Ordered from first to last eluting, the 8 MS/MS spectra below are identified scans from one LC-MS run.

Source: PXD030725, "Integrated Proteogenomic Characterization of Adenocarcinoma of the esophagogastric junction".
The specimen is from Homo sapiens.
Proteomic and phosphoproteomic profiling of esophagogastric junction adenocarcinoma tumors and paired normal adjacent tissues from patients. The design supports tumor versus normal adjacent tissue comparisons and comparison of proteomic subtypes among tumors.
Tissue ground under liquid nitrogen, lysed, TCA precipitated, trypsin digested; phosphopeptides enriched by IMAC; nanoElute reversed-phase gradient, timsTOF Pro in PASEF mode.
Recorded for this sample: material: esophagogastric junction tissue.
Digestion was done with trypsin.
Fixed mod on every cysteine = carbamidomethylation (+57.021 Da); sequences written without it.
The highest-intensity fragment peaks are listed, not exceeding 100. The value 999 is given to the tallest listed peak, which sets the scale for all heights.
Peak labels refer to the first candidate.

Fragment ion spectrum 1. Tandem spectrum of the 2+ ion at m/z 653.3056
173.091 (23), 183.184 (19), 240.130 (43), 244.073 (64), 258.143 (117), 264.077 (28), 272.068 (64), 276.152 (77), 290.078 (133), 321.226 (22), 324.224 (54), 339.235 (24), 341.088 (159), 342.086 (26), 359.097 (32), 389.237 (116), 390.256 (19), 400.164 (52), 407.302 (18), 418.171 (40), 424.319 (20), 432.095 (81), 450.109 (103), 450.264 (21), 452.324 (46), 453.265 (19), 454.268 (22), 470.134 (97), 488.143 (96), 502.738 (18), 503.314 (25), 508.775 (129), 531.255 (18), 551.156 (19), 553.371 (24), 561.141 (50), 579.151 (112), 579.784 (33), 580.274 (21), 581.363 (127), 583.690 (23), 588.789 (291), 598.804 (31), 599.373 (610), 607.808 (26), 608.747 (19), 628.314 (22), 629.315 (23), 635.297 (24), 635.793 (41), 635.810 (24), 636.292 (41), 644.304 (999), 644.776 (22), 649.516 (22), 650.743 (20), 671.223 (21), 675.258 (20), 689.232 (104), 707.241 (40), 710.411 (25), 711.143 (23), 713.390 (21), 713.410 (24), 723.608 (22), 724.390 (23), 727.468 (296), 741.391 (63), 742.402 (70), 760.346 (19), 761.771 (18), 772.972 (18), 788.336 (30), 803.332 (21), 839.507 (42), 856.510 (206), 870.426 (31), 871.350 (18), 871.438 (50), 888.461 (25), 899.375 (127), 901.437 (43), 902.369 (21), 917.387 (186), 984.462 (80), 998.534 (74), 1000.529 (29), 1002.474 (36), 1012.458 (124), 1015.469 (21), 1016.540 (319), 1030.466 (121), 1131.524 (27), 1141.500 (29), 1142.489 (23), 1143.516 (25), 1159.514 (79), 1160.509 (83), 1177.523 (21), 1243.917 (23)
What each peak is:
m/z 644.30: parent-H2O++
m/z 599.37: y5
m/z 1016.54: y8
m/z 727.47: y6
m/z 588.79: y9++
m/z 856.51: y7
m/z 917.39: b7
m/z 290.08: b2
m/z 508.78: y8++
m/z 899.38: b7-H2O
m/z 581.36: y5-H2O
m/z 1012.46: b8-H2O
m/z 1030.47: b8
m/z 258.14: y2-H2O
m/z 389.24: y3
m/z 579.15: b4
m/z 689.23: b5-H2O
m/z 450.11: b3
m/z 1160.51: b9 M+1
m/z 432.10: b3-H2O
m/z 1159.51: b9
m/z 276.15: y2
m/z 998.53: y8-H2O
m/z 272.07: b2-H2O
m/z 324.22: int(PLL)
m/z 400.16: int(CEK-H2O)
m/z 561.14: b4-H2O
m/z 452.32: int(KPLL)
m/z 418.17: int(CEK)
m/z 707.24: b5
m/z 1002.47: a8
m/z 579.78: y9-H2O++
m/z 1141.50: b9-H2O
m/z 339.24: int(KPL)
m/z 1142.49: b9-NH3
m/z 580.27: y9-NH3++
m/z 551.16: a4
m/z 453.27: int(PLLE)
ID: ECCEKPLLEK [secure]
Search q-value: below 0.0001

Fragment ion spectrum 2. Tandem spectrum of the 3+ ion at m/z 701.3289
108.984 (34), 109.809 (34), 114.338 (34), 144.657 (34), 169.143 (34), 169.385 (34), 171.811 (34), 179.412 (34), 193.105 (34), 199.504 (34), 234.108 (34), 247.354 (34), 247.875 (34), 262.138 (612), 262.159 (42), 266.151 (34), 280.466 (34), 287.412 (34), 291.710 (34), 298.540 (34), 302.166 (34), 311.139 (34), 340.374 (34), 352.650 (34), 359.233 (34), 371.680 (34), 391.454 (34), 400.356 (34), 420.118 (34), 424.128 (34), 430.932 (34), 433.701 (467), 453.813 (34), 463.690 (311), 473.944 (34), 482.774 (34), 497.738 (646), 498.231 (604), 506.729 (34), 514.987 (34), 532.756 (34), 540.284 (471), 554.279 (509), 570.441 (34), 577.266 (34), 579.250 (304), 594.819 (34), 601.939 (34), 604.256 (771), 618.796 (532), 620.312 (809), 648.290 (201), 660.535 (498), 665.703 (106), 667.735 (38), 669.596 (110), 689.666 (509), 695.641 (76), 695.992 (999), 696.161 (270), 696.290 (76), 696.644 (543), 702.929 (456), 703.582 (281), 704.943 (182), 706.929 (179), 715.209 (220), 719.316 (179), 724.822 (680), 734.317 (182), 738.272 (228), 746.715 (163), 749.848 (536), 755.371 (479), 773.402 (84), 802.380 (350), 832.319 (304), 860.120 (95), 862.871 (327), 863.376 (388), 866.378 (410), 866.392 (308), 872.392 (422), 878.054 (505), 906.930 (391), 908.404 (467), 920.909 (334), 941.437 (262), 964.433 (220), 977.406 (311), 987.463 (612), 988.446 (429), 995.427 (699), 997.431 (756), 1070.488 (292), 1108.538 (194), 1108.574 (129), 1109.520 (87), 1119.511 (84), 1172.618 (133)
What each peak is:
m/z 995.43: y8
m/z 497.74: b8++
m/z 262.14: y2
m/z 987.46: y16++
m/z 749.85: b12++
m/z 618.80: b10++
m/z 554.28: b9++
m/z 433.70: y7++
m/z 866.38: b7
m/z 863.38: b14-NH3++ M+1
m/z 920.91: b15++
m/z 862.87: b14-NH3++
m/z 977.41: y8-H2O
m/z 866.39: y7
m/z 1108.54: y9
m/z 734.32: b6-NH3
m/z 719.32: y6
ID: KNNHQEDKIEFDNEVDK [secure]
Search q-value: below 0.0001

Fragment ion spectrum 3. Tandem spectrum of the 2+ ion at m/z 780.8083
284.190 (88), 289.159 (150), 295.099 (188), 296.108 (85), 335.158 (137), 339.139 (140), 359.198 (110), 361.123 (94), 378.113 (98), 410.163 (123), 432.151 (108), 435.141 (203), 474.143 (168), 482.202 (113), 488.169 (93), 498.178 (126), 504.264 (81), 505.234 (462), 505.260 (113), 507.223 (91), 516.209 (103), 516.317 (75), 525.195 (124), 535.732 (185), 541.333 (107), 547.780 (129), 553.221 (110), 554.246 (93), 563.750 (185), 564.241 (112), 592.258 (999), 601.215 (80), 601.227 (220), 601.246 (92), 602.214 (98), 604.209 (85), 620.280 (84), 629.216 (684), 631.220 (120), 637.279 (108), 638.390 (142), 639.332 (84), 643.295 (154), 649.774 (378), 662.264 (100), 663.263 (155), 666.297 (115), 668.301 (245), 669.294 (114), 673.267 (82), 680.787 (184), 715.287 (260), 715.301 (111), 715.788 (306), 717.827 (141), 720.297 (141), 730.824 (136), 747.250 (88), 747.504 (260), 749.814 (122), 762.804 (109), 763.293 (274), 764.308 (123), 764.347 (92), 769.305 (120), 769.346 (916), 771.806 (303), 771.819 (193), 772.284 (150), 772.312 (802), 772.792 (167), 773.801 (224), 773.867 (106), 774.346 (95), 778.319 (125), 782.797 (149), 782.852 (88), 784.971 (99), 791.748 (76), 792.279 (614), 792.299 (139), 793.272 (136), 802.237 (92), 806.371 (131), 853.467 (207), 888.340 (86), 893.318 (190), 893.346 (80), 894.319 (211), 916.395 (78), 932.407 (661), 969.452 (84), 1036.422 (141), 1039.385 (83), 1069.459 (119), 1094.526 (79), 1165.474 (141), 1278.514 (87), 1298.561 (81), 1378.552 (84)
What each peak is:
m/z 592.26: y9++
m/z 772.31: parent-NH3++
m/z 649.77: y10++
m/z 771.82: parent-H2O++
m/z 289.16: y2
m/z 720.30: y6
m/z 1036.42: y8
m/z 1165.47: y9-H2O
m/z 525.20: b4
m/z 1298.56: y10
ID: DFDFCREMNGNR [probable]
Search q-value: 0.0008

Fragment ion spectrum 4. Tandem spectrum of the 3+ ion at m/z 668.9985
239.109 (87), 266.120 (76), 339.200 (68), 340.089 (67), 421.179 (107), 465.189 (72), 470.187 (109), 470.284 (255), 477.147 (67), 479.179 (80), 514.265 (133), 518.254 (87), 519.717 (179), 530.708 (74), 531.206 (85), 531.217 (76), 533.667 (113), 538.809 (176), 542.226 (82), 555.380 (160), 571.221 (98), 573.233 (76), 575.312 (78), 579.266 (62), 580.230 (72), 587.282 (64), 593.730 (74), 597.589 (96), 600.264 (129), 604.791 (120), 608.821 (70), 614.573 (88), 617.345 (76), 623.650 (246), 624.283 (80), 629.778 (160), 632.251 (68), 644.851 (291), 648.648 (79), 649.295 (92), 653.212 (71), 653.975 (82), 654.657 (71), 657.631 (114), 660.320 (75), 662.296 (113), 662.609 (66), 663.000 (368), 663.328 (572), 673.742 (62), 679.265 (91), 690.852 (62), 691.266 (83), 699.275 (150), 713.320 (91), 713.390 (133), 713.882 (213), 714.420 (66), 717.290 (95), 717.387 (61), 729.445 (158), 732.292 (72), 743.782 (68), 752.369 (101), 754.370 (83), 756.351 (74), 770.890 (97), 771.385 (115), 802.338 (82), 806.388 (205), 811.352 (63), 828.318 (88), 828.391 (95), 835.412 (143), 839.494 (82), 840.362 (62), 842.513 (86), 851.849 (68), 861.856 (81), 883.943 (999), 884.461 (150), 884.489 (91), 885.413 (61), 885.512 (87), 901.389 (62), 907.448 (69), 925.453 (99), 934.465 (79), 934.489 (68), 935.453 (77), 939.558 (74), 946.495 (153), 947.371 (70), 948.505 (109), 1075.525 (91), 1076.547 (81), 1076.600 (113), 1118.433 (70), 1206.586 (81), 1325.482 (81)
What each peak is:
m/z 883.94: y15++
m/z 663.33: parent-NH3+++
m/z 663.00: parent-H2O+++
m/z 644.85: y11++
m/z 470.28: y8++
m/z 538.81: y9++
m/z 629.78: b11-H2O++
m/z 699.28: b6-H2O
m/z 835.41: y14++
m/z 713.39: y12++
m/z 771.39: y13++ M+1
m/z 1076.60: y9
m/z 925.45: y16-H2O++
m/z 770.89: y13++
m/z 717.29: b6
m/z 239.11: b2
m/z 842.51: y7
m/z 691.27: int(PEDHPD)
m/z 934.47: y16++
m/z 573.23: b10-H2O++
m/z 939.56: y8
m/z 580.23: b5
m/z 465.19: b8++
ID: HTPEDHPDHPLLLEAQR [secure]
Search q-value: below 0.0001

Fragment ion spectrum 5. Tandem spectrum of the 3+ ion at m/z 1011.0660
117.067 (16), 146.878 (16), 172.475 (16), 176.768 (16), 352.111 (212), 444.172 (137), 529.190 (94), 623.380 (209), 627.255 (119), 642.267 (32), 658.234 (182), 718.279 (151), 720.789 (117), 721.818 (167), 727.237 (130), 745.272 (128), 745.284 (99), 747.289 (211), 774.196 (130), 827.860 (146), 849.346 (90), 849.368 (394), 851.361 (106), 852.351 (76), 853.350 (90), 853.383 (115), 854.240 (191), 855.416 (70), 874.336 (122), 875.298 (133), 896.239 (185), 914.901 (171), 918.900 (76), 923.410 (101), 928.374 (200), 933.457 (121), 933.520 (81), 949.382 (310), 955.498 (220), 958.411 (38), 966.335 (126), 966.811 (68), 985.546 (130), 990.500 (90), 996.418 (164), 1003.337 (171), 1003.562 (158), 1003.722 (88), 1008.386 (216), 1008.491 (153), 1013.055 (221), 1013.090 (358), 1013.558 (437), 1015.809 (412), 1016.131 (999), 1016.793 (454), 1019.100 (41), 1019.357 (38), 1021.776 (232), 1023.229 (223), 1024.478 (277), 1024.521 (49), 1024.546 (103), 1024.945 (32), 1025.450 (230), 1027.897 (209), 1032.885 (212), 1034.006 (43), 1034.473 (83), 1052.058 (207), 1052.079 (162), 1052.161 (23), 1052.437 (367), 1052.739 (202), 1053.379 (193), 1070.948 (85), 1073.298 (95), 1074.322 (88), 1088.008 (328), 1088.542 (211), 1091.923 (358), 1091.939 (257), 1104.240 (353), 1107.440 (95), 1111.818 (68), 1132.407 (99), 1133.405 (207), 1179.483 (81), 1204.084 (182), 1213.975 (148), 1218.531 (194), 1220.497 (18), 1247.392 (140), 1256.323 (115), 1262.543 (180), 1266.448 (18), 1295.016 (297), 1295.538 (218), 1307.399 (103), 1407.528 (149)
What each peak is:
m/z 849.37: y9
m/z 1091.92: b20++
m/z 747.29: y15++
m/z 1003.34: b9
m/z 1407.53: b27++
m/z 444.17: b4
m/z 745.27: b7
m/z 853.38: y17++
m/z 1132.41: b10
m/z 1107.44: y11
m/z 1070.95: y21-NH3++
ID: GEQEGDEEEEGHIVDAEAEEGDADASDAK [probable]
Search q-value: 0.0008

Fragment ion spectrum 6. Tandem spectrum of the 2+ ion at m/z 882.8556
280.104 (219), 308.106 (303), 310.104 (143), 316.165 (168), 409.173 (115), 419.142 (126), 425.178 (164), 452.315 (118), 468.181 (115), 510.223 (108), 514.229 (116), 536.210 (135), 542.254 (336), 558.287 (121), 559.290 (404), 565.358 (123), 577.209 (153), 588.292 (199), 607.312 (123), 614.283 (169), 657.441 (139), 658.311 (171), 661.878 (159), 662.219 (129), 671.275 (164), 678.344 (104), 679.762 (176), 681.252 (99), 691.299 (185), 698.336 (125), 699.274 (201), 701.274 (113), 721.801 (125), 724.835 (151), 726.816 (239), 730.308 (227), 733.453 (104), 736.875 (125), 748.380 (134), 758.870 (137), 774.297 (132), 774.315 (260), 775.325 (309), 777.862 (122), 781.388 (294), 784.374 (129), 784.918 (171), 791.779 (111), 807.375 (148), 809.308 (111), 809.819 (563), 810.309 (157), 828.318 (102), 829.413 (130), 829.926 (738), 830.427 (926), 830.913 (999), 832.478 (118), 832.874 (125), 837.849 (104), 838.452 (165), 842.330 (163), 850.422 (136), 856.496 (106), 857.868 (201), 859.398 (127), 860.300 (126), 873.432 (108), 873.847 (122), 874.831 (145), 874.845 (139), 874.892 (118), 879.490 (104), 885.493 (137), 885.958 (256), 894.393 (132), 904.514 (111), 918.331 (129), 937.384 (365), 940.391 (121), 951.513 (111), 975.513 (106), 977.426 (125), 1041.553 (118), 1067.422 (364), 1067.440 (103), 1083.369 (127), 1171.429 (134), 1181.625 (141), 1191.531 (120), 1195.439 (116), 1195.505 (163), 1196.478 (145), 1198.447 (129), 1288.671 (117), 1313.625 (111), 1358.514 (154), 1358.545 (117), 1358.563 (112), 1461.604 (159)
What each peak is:
m/z 937.38: y7
m/z 308.11: b2
m/z 774.32: y6
m/z 280.10: a2
m/z 699.27: b5
m/z 679.76: y10++
m/z 614.28: y5
m/z 810.31: b6-H2O
m/z 873.85: parent-H2O++
m/z 1358.55: y10
m/z 1195.44: y9
m/z 809.31: y12++
m/z 510.22: y4-NH3
m/z 828.32: b6
m/z 681.25: b5-H2O
ID: FCVYEEYCSNHEK [probable]
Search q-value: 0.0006

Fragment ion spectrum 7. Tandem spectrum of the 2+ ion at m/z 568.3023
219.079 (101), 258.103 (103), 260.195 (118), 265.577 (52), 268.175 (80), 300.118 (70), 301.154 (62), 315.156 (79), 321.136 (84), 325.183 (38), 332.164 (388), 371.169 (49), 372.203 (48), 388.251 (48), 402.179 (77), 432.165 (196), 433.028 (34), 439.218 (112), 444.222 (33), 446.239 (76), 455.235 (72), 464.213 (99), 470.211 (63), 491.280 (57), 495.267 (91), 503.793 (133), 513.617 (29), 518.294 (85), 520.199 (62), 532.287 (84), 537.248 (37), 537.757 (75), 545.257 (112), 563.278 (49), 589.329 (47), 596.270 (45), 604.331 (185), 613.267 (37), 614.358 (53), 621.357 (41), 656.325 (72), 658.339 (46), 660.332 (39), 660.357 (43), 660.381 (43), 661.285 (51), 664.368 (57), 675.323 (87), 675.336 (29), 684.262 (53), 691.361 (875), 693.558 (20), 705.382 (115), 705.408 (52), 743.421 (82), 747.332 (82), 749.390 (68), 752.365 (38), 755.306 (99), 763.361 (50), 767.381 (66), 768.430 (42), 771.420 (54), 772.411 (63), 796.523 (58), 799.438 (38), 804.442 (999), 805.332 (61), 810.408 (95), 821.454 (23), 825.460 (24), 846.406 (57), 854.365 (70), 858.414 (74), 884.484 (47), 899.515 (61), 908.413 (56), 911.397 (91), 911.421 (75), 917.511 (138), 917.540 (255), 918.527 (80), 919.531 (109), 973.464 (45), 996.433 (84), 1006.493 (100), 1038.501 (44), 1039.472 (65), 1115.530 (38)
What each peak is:
m/z 804.44: y7
m/z 691.36: y6
m/z 332.16: b3
m/z 917.54: y8
m/z 604.33: y5
m/z 260.20: y2
m/z 219.08: b2
m/z 532.29: b5
m/z 858.41: b8-H2O
m/z 899.52: y8-H2O
m/z 388.25: y3
ID: SMLLSSEQLK [secure]
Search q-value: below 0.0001

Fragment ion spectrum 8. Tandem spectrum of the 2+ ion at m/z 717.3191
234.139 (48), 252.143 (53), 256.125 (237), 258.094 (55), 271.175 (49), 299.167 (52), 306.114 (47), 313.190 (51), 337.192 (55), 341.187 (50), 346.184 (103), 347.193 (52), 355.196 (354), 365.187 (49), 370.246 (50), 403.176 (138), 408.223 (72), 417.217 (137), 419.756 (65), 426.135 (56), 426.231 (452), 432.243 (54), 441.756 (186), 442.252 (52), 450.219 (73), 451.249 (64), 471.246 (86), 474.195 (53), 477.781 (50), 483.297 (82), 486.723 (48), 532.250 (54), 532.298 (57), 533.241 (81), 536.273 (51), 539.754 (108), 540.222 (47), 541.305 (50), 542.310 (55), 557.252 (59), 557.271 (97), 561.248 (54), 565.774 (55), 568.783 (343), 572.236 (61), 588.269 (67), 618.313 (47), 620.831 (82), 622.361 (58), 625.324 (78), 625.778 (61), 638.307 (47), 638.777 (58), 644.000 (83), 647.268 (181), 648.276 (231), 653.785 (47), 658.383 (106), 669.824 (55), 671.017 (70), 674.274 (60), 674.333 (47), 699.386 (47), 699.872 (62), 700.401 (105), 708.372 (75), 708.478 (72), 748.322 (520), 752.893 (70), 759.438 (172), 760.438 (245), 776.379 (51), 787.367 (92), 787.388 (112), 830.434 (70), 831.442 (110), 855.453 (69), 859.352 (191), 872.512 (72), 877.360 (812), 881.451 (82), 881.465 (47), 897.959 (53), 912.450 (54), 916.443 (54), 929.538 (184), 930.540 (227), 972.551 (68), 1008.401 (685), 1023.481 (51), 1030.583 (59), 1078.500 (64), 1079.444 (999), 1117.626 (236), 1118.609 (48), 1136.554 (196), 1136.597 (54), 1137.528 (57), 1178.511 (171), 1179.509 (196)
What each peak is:
m/z 1079.44: y10
m/z 877.36: y8
m/z 1008.40: y9
m/z 748.32: y7
m/z 426.23: b5
m/z 355.20: b4
m/z 256.13: b3
m/z 1179.51: y11 M+1
m/z 859.35: y8-H2O
m/z 647.27: y6
m/z 1178.51: y11
m/z 417.22: y4
m/z 346.18: y3
m/z 557.27: b6
m/z 787.37: b8
m/z 408.22: b5-H2O
m/z 337.19: b4-H2O
m/z 532.25: y5
m/z 540.22: y10++
ID: (+42.01)-AAAVAMETDDAGNR [secure]
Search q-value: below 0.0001
Another precursor seems to contribute: DTVSTGLTGAVNVAK, 2+, precursor 716.88. Ions: b6 561.25, y7 658.38, b7 674.33, y8 759.44, y9 872.51, y10 929.54, y11 1030.58